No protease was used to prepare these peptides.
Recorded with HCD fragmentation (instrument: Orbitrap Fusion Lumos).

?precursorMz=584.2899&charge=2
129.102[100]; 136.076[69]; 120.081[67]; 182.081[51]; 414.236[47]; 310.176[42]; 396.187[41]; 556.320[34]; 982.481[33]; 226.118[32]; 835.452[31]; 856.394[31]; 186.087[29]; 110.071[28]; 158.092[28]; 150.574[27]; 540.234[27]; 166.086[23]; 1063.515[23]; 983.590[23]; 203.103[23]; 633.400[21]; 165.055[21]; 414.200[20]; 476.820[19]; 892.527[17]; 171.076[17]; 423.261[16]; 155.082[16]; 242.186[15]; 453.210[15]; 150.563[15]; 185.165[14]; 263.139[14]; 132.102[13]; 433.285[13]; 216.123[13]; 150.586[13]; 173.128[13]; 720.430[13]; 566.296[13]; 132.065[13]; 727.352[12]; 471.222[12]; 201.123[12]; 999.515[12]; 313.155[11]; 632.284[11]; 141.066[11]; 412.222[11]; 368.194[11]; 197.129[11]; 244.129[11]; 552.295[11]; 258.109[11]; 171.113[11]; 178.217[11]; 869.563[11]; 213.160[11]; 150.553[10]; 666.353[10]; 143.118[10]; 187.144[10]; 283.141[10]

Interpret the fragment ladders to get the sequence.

The precursor ion at m/z 584.2899 carries charge 2+, so its neutral mass is 1166.565 Da.

Here is the y series, read from the C-terminus and starting from water plus a proton (19.018):
y1 182.081: +163.063 = Y
y2 310.176: +128.095 = K
y3 423.261: +113.085 = L/I
y5 633.400: +210.139 = a gap that could be L/I + P
y6 720.430: +87.030 = S
y7 835.452: +115.022 = D
y8 982.481: +147.029 = M(+15.99)
MH+ minus the last y ion: 185.09 = a gap that could be A + N, or G + Q

Reading, N- to C-terminus: <185.09>M[Oxidation]DS<210.139>LKY (unresolved stretches are given as masses). Read L as L or I.

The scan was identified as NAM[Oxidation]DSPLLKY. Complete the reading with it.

- NA: calculated 185.080, observed 185.09
- PL: calculated 210.137, observed 210.139
Total: 1166.564 Da calculated, 1166.565 Da from the precursor.

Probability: 99%
Peak assignments: y(1)+ at 182.081; y(2)+ at 310.176; y(3)+ at 423.261; y(5)+ at 633.400; y(6)+ at 720.430; y(7)+ at 835.452; y(8)+ at 982.481; b(2)+ at 186.087; a(2)+ at 158.092; imm. Y at 136.076